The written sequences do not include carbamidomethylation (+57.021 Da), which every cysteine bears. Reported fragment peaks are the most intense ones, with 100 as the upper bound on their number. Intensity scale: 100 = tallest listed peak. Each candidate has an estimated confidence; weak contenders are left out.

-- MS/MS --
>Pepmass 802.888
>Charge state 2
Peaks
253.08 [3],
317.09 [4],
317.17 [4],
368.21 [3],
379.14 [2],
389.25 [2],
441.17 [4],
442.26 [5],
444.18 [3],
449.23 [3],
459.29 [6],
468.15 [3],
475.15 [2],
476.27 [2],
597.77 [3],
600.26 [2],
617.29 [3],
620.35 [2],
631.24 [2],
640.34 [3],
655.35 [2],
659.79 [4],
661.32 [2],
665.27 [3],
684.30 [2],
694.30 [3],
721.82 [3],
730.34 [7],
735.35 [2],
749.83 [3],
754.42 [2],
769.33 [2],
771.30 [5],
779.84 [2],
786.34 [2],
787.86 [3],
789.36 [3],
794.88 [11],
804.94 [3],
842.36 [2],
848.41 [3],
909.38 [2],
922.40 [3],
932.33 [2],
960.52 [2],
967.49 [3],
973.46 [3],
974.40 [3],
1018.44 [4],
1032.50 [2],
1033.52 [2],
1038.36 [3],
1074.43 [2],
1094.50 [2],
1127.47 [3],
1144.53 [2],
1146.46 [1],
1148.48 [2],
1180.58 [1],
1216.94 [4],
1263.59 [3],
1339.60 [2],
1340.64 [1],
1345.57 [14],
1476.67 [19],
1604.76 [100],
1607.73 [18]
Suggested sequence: KHCFANICDAQIK, fairly high
PTMs: only the fixed ones
Calculated mass: 1603.7599 Da
Share of listed intensity explained: 48%
Bonds covered: 5 of 12
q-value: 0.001
Source protein: Dynein axonemal heavy chain 17 (Dnah17, Q69Z23)
Position in protein: 1780-1792
Organism: Mus musculus
Peaks accounted for:
- 1604.76: prec
- 1476.67: y12
- 1345.57: b11
- 730.34: y12-NH3²⁺
- 459.29: y4
- 442.26: y4-NH3
- 661.32: y11-H2O²⁺
- 600.26: b10-H2O²⁺
- 1032.50: y9
- 1339.60: y11
- 1146.46: b9

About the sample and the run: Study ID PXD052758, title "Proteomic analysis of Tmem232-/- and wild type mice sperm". The sample was obtained from Mus musculus. Sample details: material: sperm from caudal epididymis; time: 8 weeks old; multiplexed genotypes: Tmem232 knockout and wild type. The protease used was trypsin. Instrument for these spectra: timsTOF Pro. Fragment m/z values are singly charged equivalents where a charge could be assigned, and as recorded otherwise.